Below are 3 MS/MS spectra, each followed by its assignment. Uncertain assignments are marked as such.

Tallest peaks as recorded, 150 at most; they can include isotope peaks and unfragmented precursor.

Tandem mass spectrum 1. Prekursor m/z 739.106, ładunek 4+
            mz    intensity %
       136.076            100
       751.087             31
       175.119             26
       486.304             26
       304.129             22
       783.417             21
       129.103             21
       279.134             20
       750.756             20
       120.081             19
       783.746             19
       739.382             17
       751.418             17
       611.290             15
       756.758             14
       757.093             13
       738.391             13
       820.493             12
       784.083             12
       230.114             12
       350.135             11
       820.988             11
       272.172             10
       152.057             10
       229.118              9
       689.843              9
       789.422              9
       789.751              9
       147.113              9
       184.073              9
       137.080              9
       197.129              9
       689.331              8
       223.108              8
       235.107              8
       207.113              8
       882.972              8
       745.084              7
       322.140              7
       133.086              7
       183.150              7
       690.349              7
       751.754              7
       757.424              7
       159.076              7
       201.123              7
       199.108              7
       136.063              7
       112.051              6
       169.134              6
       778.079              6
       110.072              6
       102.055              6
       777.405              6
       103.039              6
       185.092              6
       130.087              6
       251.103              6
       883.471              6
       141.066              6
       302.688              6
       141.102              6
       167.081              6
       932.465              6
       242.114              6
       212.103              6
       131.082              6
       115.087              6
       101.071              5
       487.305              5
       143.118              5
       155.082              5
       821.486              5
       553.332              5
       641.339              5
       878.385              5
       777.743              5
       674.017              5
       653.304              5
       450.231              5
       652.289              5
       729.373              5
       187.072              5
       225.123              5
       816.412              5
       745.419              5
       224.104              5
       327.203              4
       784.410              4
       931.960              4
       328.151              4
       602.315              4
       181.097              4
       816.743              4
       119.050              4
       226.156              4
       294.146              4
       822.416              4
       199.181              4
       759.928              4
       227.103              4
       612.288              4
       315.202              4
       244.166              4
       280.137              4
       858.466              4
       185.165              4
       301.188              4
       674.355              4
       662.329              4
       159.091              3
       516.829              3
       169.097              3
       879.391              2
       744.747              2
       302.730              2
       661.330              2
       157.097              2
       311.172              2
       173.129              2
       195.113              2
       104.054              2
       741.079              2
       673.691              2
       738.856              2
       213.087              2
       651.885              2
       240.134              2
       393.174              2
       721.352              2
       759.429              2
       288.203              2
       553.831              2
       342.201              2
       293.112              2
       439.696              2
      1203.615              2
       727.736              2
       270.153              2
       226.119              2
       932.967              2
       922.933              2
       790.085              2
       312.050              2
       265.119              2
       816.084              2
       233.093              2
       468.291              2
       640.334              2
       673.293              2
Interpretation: ASYADPGSGRSS[Phospho]PGPLAVPSRPVT[Phospho]PTLR
Estimated confidence: 0.25
Next best: ASYADPGSGRSS[Phospho]PGPLAVPS[Phospho]RPVTPTLR (prob. 0.15); ASYADPGS[Phospho]GRSSPGPLAVPSRPVT[Phospho]PTLR (prob. 0.05); ASYADPGSGRS[Phospho]SPGPLAVPSRPVT[Phospho]PTLR (prob. 0.05)
Neutral mass: 2952.395 Da
Identified fragments for the first candidate: 131.08 a2 | 136.08 imm. Y | 137.08 imm. Y iso1 | 141.07 b2-H2O | 159.08 b2 | 175.12 y1 | 224.10 internal-PGS-H2O | 242.11 internal-PGS | 288.20 y2 | 294.15 a3 | 304.13 b3-H2O | 322.14 b3 | 350.14 internal-YAD | 393.17 b4 | 468.29 y4-H2O | 486.30 y4 | 487.31 y4 iso1 | 553.33 y10-H3PO4 2+ | 553.83 y10-H3PO4 2+ iso1 | 602.32 y10 2+ | 689.33 internal-PVT[Phospho]PTL | 820.49 y16-H3PO4 2+ | 820.99 y16-H3PO4 2+ iso1 | 821.49 y16-H3PO4 2+ iso2 | 1203.62 y10

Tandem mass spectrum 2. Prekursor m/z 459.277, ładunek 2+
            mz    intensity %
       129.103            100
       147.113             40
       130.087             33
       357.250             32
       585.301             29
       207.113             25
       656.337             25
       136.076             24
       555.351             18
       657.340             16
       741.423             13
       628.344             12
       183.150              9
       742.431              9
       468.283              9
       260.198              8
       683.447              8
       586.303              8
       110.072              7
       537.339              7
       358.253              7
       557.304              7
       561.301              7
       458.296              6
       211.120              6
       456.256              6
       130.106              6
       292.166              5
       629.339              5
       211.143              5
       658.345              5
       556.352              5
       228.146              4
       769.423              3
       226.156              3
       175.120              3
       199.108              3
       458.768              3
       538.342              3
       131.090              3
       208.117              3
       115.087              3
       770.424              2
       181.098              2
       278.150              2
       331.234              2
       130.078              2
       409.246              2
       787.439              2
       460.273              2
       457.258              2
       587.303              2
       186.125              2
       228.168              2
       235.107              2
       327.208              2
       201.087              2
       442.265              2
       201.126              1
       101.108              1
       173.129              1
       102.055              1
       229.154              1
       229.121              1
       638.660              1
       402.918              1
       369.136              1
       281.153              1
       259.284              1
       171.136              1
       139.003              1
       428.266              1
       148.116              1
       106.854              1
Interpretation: AYKPTPIK
Estimated confidence: 0.99
Modifications: none
Molecular formula: C44H72N10O11
Calculated monoisotopic mass: 916.5382 Da
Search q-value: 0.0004
Protein match: ATP synthase subunit H (NCU03199, Q7SGX0)
Position in protein: 48-55
Neutral mass: 916.539 Da
Order taken from the database: A1-Y2, P4-T5
Identified fragments: 101.11 imm. K | 129.10 y1-H2O | 130.09 y1-NH3 | 130.11 y1-H2O iso1 | 131.09 y1-NH3 iso1 | 136.08 imm. Y | 147.11 y1 | 148.12 y1 iso1 | 181.10 internal-PT-H2O | 183.15 internal-PI-CO | 199.11 internal-PT | 207.11 a2 | 208.12 a2 iso1 | 211.14 internal-PI | 226.16 internal-KP | 235.11 b2 | 260.20 y2 | 281.15 b5 2+ | 292.17 internal-YK | 357.25 y3 | 358.25 y3 iso1 | 409.25 internal-PTPI | 537.34 y5-H2O | 538.34 y5-H2O iso1 | 555.35 y5 | 556.35 y5 iso1 | 561.30 b5 | 683.45 y6

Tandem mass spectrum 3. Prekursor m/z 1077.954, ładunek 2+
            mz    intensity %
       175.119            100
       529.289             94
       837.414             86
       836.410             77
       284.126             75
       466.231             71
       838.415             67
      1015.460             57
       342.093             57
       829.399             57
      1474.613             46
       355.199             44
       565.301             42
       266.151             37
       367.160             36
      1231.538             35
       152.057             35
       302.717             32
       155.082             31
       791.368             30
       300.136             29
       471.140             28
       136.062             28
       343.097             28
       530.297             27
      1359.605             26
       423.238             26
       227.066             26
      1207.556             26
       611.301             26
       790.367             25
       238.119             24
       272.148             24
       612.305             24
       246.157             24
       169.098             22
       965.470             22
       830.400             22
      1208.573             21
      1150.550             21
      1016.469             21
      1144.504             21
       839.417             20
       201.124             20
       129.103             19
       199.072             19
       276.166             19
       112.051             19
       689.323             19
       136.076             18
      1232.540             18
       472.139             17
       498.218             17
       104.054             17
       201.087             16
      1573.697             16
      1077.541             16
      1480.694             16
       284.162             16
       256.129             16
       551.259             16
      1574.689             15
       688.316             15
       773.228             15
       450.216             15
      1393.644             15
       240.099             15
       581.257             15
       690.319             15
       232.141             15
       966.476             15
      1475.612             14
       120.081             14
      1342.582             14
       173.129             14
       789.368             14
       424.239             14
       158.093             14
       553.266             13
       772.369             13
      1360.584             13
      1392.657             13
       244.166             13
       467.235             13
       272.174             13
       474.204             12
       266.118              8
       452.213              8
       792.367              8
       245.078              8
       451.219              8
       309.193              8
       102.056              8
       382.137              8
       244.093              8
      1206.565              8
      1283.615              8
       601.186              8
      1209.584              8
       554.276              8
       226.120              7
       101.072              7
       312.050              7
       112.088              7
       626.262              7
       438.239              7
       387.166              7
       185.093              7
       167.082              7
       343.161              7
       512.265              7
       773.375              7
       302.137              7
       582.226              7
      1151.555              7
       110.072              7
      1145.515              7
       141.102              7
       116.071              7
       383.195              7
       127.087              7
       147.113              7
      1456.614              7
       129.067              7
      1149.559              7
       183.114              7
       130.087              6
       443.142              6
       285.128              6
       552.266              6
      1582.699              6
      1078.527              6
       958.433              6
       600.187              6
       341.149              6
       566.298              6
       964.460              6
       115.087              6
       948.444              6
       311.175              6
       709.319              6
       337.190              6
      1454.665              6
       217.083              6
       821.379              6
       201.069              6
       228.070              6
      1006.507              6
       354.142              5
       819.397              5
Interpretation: VTT[Phospho]AEVDQSEGEGGGEPWAR
Estimated confidence: 0.90
Next best: VT[Phospho]TAEVDQSEGEGGGEPWAR (prob. 0.05)
Modifications: phosphorylation on T3
Molecular formula: C86H132N25O38P
Calculated monoisotopic mass: 2153.8903 Da
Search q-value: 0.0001
Protein match: Phospholipid-transporting ATPase (NCU03592, Q7S7W1)
Position in protein: 399-418
Neutral mass: 2153.893 Da
Order taken from the database: V1-T2, A4-E5, G14-E16, P17-W18
Identified fragments for the first candidate: 101.07 imm. Q | 102.06 imm. E | 112.09 imm. R-NH3 | 158.09 y1-NH3 | 173.13 a2 | 175.12 y1 | 183.11 b2-H2O | 201.12 b2 | 244.09 internal-GEG | 246.16 y2 | 284.13 internal-GEP | 284.16 b3-H3PO4 | 285.13 internal-GEP iso1 | 341.15 internal-GGEP | 343.16 internal-VDQ | 354.14 a3 | 355.20 b4-H3PO4 | 382.14 b3 | 512.27 y4-NH3 | 529.29 y4 | 530.30 y4 iso1 | 582.23 b5 | 772.37 y7 | 773.38 y7 iso1 | 829.40 y8 | 830.40 y8 iso1 | 958.43 y9 | 1015.46 y10 | 1016.47 y10 iso1 | 1144.50 y11 | 1145.52 y11 iso1 | 1231.54 y12 | 1232.54 y12 iso1 | 1342.58 b14-H3PO4 | 1359.61 y13 | 1456.61 y14-H2O | 1474.61 y14 | 1475.61 y14 iso1 | 1573.70 y15 | 1574.69 y15 iso1

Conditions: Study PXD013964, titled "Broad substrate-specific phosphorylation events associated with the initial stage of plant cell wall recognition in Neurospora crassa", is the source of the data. organism=Neurospora crassa. Proteins were cut into peptides with trypsin. Run on Q Exactive.